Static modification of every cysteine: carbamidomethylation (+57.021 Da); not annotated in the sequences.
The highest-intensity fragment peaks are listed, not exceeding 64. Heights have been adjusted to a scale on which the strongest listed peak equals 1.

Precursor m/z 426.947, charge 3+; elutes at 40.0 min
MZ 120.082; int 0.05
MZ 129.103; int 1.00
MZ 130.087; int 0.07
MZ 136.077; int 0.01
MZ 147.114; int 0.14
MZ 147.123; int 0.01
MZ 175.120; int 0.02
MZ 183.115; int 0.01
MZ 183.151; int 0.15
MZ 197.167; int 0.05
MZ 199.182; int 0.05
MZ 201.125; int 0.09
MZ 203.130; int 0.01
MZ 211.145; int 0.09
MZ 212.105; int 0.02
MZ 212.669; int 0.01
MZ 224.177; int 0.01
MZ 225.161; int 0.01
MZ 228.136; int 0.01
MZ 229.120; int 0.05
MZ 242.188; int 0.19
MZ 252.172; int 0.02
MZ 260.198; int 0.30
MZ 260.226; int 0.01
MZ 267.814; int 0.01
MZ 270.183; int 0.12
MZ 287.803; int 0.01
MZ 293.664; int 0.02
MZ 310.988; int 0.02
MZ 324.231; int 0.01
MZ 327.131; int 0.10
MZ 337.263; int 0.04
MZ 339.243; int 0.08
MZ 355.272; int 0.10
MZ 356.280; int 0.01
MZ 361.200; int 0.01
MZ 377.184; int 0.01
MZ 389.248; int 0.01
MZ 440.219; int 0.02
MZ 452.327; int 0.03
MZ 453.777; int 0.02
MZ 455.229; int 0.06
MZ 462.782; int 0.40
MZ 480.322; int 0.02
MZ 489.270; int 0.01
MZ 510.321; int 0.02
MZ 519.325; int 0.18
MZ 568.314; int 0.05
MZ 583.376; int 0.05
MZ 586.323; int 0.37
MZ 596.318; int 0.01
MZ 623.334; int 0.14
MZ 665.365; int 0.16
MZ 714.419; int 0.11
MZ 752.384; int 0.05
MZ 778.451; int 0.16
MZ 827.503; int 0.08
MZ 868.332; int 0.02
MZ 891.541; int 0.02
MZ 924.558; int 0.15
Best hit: IKLPLKPNDLK
ID confidence: 99%
Modifications: none; Molecular formula: C60H107N15O15; Intensity explained: 82%; Bonds covered: 9 of 10; Protein: Anoctamin-6 (ANO6, Q4KMQ2); Residues: 142-152; Taxon: Homo sapiens; Residues the ladder does not order: N8-D9
Identified fragments:
147.114,y1
260.198,y2
489.270,y4
586.323,y5
293.664,y5^2
714.419,y6
827.503,y7
924.558,y8
462.782,y8^2
519.325,y9^2
583.376,y10^2
389.248,y10^3
242.188,b2
355.272,b3
452.327,b4
510.321,b9^2
129.103,y1-18
130.087,y1-17
568.314,y5-18
453.777,y8-18^2
224.177,b2-18
225.161,b2-17
337.263,b3-18
183.151,internal LP-28
201.125,internal DL-28
211.145,internal LP
212.105,internal PN
229.120,internal DL
324.231,internal LPL
327.131,internal PND
339.243,internal KLP
440.219,internal PNDL
455.229,internal KPND
665.365,internal PLKPND

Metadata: Source organism: Homo sapiens. Tandem mass spectra were obtained by HCD.